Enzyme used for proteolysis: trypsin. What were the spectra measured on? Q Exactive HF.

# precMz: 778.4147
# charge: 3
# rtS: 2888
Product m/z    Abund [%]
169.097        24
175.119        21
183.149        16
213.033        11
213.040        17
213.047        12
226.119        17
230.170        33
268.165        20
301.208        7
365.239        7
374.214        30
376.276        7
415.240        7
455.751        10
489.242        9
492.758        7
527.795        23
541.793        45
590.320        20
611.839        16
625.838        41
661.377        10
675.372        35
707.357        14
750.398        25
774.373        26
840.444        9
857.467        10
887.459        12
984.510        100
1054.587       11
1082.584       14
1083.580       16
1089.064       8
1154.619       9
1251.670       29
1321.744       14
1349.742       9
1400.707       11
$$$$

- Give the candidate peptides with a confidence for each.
  (+229.16)-GREPSTPQPAVPLGVEDQAR
How sure: almost certain, 99%

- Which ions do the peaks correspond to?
  169.097: internal-PA
175.119: y1+
226.119: internal-PQ
230.170: tag ion
268.165: internal-PAV
374.214: y3+
489.242: y4+
492.758: y9++
541.793: b8++
590.320: b9++
625.838: b10++
675.372: b11++
774.373: y7+
840.444: b6-NH3+
857.467: b6+
887.459: y8+
984.510: y9+
1054.587: a8+
1082.584: b8+
1083.580: y10+
1154.619: y11+
1251.670: y12+
1321.744: a11+
1349.742: b11+

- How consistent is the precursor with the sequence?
  From the calculated m/z, 778.4185, an error of -4.9 ppm follows.